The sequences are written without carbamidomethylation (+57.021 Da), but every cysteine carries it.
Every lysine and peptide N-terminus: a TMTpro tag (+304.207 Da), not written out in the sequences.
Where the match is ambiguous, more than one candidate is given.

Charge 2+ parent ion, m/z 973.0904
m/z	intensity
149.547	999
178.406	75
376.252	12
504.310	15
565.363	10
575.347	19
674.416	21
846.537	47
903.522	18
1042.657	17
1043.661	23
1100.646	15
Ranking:
1) AQAVTQPVPLANK [90%]
Calculated monoisotopic mass: 1944.1653 Da
Intensity explained: 13%
Cleavages seen: 7 of 12
Protein: YLP motif-containing protein 1 (YLPM1, P49750)
Protein positions: 938-950
Organism: Homo sapiens
Neutral mass: 1944.166 Da
Stretches of unproven order: T5-Q6, P7-V8, P9-A11, N12-K13
Annotated peaks: b1 = 376.252; b2 = 504.310; y2 = 565.363; b3 = 575.347; b4 = 674.416; y5 = 846.537; b6 = 903.522; y7 = 1042.657

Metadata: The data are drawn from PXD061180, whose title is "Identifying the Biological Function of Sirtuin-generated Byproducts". Biological source: Homo sapiens. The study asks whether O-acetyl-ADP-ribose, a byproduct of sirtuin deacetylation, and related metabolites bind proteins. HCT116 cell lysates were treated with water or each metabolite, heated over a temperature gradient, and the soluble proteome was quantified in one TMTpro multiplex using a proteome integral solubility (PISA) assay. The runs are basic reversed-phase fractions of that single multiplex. The sample: strain: HCT116; material: cell lysate; extract: soluble fraction after 48-58 °C heat gradient; multiplexed treatments: water control, O-acetyl-ADP-ribose, ADP-ribose, nicotinamide, NAD, AMP (1 mM each). Digested with trypsin. The instrument was Orbitrap Fusion Lumos, and the fragmentation method was HCD.